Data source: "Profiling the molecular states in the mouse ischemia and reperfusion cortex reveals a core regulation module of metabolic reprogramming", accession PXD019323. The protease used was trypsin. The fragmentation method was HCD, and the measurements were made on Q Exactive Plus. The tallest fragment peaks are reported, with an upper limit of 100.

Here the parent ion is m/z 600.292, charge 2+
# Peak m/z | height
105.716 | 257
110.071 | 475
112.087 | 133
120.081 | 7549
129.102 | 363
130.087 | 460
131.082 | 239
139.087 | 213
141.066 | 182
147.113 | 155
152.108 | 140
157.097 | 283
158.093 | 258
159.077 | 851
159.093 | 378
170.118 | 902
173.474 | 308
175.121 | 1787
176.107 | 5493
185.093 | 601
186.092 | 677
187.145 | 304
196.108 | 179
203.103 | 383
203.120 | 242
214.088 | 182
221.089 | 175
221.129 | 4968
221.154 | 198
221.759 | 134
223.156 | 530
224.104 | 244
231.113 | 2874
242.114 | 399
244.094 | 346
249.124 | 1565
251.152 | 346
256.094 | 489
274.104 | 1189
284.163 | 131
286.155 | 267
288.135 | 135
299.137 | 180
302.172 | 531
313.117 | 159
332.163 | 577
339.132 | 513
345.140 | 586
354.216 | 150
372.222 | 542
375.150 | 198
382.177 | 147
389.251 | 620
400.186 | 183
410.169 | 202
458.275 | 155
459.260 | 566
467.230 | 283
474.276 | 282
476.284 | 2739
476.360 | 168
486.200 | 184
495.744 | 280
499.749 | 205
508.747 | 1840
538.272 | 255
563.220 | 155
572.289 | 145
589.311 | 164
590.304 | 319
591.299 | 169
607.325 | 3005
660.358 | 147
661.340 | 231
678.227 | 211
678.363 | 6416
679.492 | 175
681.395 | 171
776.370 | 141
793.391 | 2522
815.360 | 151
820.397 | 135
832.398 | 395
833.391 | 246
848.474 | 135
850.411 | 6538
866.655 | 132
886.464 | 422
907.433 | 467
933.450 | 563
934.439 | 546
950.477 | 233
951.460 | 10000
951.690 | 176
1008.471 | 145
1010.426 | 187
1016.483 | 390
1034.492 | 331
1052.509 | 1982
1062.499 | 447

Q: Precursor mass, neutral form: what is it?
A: The m/z less the proton mass (1.00728), all multiplied by 2, is 1198.569 Da.

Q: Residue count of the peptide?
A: 10 residues long.

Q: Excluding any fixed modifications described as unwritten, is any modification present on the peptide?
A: Yes, the peptide bears hydroxyisobutyrylation on K9.

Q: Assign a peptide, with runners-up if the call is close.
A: FTTGDAMSK(+86.04)R 0.90

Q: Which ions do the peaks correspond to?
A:
112.087	immonium R-NH3
120.081	immonium F
131.082	int(TG-CO)
141.066	int(TG-H2O)
158.093	y1-NH3
159.077	int(TG)
175.121	y1
185.093	int(TT-H2O)
203.103	int(TT)
221.129	a2
231.113	b2-H2O
244.094	int(GDA)
249.124	b2
256.094	int(TGD-H2O)
274.104	int(TGD)
284.163	int(SK(+86.04)-H2O)
302.172	int(SK(+86.04))
332.163	b3-H2O
345.140	int(TGDA)
372.222	y2-NH3
375.150	int(TTGD)
389.251	y2
458.275	y3-H2O
459.260	y3-NH3
467.230	y8-H2O(2+)
476.284	y3
589.311	y4-H2O
590.304	y4-NH3
607.325	y4
660.358	y5-H2O
661.340	y5-NH3
678.363	y5
776.370	y6-NH3
793.391	y6
832.398	y7-H2O
833.391	y7-NH3
850.411	y7
933.450	y8-H2O
934.439	y8-NH3
951.460	y8
1034.492	y9-H2O
1052.509	y9